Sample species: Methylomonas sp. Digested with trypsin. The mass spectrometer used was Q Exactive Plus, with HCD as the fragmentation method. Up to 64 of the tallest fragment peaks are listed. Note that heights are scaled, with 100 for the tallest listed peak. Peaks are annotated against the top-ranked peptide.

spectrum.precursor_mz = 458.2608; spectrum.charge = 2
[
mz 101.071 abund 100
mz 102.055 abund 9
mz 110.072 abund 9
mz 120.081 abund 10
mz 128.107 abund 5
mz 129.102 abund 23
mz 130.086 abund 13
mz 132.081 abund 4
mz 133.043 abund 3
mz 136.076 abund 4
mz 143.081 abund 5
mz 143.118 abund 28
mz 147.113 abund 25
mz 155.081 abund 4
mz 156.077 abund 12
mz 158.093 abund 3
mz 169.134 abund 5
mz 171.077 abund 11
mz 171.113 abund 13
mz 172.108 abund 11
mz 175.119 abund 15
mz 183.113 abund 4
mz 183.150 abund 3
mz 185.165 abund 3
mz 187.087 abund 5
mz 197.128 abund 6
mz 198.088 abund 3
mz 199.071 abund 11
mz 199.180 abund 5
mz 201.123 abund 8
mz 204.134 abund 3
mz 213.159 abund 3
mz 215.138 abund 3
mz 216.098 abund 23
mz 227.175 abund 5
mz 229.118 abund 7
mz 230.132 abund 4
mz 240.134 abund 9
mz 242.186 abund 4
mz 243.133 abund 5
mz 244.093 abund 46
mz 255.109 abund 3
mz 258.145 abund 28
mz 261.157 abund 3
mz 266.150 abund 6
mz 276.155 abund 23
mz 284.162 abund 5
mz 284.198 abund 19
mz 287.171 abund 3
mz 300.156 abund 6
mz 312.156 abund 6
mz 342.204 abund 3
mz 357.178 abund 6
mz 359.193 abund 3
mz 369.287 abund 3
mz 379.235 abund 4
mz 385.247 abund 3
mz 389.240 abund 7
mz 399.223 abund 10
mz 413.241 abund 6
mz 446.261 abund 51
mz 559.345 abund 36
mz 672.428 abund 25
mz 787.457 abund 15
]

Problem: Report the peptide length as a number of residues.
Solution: 8 residues.

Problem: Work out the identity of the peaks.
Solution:
147.113 y1+ +K
276.155 y2+ +E
389.240 y3+ +L
446.261 y4+ +G
559.345 y5+ +L
672.428 y6+ +L
787.457 y7+ +D
244.093 b2+ +(+57.02)-AD
357.178 b3+ +L
129.102 y1-H2O+
130.086 y1-NH3+
258.145 y2-H2O+
101.071 a1+
216.098 a2+
143.118 int(LG-CO)
171.113 int(LG)
199.180 int(LL-CO)
201.123 int(DL-CO)
215.138 int(LE-CO)
227.175 int(LL)
229.118 int(DL)
243.133 int(LE)
284.198 int(LLG)
300.156 int(GLE)
342.204 int(DLL)
399.223 int(DLLG)
413.241 int(LGLE)
102.055 immonium E

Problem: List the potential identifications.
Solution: (+57.02)-ADLLGLEK - 85%; alternatively anything else - 15%